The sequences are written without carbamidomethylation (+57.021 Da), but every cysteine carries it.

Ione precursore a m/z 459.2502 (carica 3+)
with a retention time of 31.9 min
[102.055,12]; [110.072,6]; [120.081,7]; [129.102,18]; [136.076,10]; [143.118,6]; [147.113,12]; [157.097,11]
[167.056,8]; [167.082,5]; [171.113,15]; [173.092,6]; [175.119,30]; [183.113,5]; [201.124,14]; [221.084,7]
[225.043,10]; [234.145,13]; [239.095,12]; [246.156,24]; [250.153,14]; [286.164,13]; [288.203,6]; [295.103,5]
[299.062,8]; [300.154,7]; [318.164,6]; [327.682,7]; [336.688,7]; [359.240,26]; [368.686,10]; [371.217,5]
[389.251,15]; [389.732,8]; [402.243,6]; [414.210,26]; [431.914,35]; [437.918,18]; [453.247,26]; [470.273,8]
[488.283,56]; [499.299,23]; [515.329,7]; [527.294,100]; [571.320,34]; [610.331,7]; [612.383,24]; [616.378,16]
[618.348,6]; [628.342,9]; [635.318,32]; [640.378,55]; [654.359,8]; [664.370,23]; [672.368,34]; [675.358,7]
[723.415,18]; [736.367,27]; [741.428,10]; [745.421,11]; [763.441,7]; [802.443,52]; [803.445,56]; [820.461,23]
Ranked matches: {"ARDALLTM[+15.9949]ELAR": "99%"}
Calculated mass: 1374.7289 Da; Error: -0.1 ppm; Matched intensity: 55%; Species: Cupriavidus necator; Stretches of unproven order: A1-A4
Labelled peaks:
  175.119 y1+
  246.156 y2+
  359.240 y3+
  488.283 y4+
  635.318 y5+
  318.164 y5++
  736.367 y6+
  368.686 y6++
  414.210 b4+
  527.294 b5+
  640.378 b6+
  741.428 b7+
  371.217 b7++
  470.273 y4-H2O+
  571.320 y5-CH4SO+
  286.164 y5-CH4SO++
  672.368 y6-CH4SO+
  336.688 y6-CH4SO++
  723.415 b7-H2O+
  499.299 a5+
  612.383 a6+
  437.918 precursor-CH4SO+++
  453.247 precursor-H2O+++
  102.055 Imm-E
Likely co-fragmented peptide: IGENLTIR (2+, m/z 458.27): b2+ 171.113, y2+ 288.203, b3+ 300.154, y3+ 389.251, y5+ 616.378, y6+ 745.421, y7+ 802.443

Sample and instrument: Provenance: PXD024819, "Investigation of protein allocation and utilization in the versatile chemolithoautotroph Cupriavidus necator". Sample source (organism): Cupriavidus necator H16. The digesting enzyme was trypsin. Precursors were fragmented using HCD; instrument: Q Exactive HF.